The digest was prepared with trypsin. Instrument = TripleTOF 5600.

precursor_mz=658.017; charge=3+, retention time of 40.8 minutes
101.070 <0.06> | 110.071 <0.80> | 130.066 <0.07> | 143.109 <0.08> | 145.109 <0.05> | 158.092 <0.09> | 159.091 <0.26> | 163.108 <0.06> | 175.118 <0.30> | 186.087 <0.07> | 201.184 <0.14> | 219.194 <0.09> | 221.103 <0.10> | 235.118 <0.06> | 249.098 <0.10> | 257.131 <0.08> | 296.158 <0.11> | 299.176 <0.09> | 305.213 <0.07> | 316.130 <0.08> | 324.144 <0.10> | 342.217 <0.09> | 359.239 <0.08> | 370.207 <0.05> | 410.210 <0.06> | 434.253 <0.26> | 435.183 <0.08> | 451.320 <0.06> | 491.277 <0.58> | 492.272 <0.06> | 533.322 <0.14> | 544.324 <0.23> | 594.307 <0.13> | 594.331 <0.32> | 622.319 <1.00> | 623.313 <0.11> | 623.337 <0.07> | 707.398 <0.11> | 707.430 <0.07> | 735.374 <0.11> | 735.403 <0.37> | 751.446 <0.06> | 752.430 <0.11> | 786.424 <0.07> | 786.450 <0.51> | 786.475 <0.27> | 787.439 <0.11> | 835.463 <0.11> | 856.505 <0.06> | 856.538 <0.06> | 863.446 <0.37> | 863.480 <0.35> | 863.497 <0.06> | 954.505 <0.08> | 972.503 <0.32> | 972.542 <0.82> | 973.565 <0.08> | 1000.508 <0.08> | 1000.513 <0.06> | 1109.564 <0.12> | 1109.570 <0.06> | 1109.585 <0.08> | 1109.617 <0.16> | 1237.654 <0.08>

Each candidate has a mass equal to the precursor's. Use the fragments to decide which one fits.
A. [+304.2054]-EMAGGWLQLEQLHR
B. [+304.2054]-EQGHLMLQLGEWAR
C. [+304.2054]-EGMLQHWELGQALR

Option: C; peptide: [+304.2054]-EGMLQHWELGQALR. Counting the matched b and y ions gives 2 for A, 4 for B and 13 for C.

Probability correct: 99%
Peak identities: 101.07 -> imm Q, 110.07 -> imm H, 158.09 -> y1-NH3, 159.09 -> imm W, 175.12 -> y1, 186.09 -> int(GQ), 305.21 -> tag ion, 316.13 -> int(WE), 324.14 -> int(HW), 342.22 -> y3-NH3, 359.24 -> y3, 370.21 -> int(LGQA), 434.25 -> b1, 491.28 -> b2, 544.32 -> y5, 594.33 -> a3, 622.32 -> b3, 735.40 -> b4, 786.45 -> y7, 835.46 -> a5, 863.45 -> b5, 954.51 -> y8-H2O, 972.54 -> y8, 1000.51 -> b6, 1109.59 -> y9, 1237.65 -> y10